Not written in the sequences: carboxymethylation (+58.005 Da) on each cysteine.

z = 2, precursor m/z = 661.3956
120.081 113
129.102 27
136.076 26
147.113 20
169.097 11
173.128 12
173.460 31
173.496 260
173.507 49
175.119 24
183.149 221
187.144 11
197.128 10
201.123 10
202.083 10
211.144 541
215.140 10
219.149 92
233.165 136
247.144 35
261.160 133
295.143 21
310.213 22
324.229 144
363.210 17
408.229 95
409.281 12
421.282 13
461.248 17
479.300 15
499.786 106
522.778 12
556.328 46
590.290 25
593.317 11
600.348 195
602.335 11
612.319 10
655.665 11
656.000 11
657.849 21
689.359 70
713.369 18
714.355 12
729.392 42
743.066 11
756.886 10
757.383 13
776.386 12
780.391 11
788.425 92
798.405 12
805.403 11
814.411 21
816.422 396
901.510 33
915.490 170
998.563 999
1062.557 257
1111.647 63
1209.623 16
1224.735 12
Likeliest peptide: LPIPEQLRDLK
Assignment confidence: highly likely
Molecular formula: C60H104N16O17
Backbone bonds with an ion: 4 of 10
Identified fragments:
y8 998.56
b2 211.14
a2 183.15
b3 324.23
y8^2 499.79
y9 1111.65
y9^2 556.33
y7 901.51
y1-H2O 129.10
y1 147.11
b4 421.28
Probable second peptide in the scan: LFFVSEPQSIR [z=2] - y1 175.12, b2 261.16, b3 408.23, y5 600.35, y6 729.39, y7 816.42, y8 915.49, y9 1062.56, y10 1209.62

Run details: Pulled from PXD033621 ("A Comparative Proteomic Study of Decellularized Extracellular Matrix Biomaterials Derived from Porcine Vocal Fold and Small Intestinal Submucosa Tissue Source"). Sample: Sus scrofa. Recorded for this sample: material: vocal fold; treatment: decellularized. Cleavage enzyme: trypsin. Instrument | Orbitrap Fusion.